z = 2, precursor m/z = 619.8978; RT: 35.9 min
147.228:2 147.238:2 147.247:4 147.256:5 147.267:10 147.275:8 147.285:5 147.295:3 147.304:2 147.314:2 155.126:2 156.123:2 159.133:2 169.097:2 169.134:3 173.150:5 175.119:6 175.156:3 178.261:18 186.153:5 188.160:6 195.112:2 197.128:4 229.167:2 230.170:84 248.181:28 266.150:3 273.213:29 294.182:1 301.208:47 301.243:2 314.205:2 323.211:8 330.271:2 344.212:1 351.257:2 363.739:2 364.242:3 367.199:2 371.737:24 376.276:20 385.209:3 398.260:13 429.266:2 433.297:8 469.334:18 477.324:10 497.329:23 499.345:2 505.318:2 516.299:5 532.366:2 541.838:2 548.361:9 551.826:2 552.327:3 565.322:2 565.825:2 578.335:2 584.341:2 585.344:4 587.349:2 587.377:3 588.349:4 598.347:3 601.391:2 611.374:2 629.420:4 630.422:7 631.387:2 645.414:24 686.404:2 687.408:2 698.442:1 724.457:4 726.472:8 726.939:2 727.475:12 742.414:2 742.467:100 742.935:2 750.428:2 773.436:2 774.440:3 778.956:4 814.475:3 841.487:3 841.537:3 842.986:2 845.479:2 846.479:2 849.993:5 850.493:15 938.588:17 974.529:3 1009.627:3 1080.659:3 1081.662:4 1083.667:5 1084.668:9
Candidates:
* (tmt)-APVPPATK(tmt)	confident, 99%
Modifications: a TMT 6/10/11-plex tag on the N-terminus and a TMT 6/10/11-plex tag on K8
Elemental formula: C52[13C]8H101N11[15N]2O14
Theoretical neutral mass: 1237.7800 Da
Mass error: +0.8 ppm
Bonds covered: 7 of 7
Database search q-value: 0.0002
Precursor neutral mass: 1237.781 Da
Peak assignments: 169.10 int PA, 169.13 int PV-CO, 195.11 int PP, 197.13 int PV, 230.17 tag ion, 266.15 int PPA, 273.21 a1+, 294.18 int PVP, 301.21 b1+, 314.21 y4-H2O++, 323.21 y4++, 367.20 int PPAT, 371.74 y5++, 376.28 y1+, 398.26 b2+, 469.33 a3+, 477.32 y2+, 497.33 b3+, 548.36 y3+, 645.41 y4+, 724.46 y5-H2O+, 742.47 y5+, 841.54 y6+, 938.59 y7+
Probable second peptide in the scan: (tmt)-AAGSIGSAQRPPVGK(tmt), 3+, precursor 618.70. Ions: 429.27 b3+, 433.30 y2+, 516.30 b4+, 532.37 y3+, 629.42 y4+, 686.40 b6+, 726.47 y5+, 773.44 b7+, 1081.66 y8+

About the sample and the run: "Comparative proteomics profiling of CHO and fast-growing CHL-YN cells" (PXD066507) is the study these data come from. Origin (species): Cricetulus griseus. Sample conditions: tmt channels: CHO-K1-IgG cells, CHL-YN-IgG cells, lung tissue (triplicates); fraction: 12. The protease used was trypsin. Recorded with HCD fragmentation (instrument: Orbitrap Fusion Lumos).